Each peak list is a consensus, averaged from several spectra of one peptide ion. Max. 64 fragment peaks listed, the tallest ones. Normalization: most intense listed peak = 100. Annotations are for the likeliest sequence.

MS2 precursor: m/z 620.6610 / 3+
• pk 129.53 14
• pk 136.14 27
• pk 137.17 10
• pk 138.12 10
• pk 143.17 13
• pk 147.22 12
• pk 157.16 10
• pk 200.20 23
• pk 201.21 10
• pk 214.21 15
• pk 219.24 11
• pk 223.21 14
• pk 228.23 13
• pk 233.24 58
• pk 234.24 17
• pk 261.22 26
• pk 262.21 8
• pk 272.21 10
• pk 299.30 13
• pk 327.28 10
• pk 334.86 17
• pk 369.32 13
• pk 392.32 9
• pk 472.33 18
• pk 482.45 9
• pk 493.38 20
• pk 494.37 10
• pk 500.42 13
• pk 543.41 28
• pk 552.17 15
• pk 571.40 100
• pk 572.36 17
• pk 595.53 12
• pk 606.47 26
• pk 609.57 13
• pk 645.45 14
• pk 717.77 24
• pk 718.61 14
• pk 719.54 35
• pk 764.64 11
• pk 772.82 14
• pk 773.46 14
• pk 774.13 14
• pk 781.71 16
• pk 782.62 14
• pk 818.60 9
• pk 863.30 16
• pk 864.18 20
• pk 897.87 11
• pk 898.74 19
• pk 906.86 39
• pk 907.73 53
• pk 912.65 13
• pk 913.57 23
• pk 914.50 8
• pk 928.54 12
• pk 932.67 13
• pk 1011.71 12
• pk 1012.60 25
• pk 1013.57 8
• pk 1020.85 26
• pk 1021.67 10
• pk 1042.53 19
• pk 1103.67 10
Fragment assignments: {"Y immonium": 136.14, "y1+": 147.22, "b2+": 272.21, "b6++": 334.86, "b3+": 369.32, "y4+": 392.32, "a4+": 472.33, "y5+": 493.38, "b4+": 500.42, "a5+": 543.41, "b5+ or b10++": 571.40, "y6+": 606.47, "y12++": 645.45, "y7+": 719.54, "y8+": 818.60, "b8+": 928.54, "y9+": 932.67, "b9+": 1042.53}
Candidates:
- RDPMAPPYNVLITGSTK - high, 99%
Modified residues: none | Intensity explained: 34% | Residues the ladder does not order: R1-D2, P7-Y8, G14-T16

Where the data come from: Sample species: Zea mays. Ion dissociation was performed by HCD. MS2 resolution: low (0.5 m/z tolerance).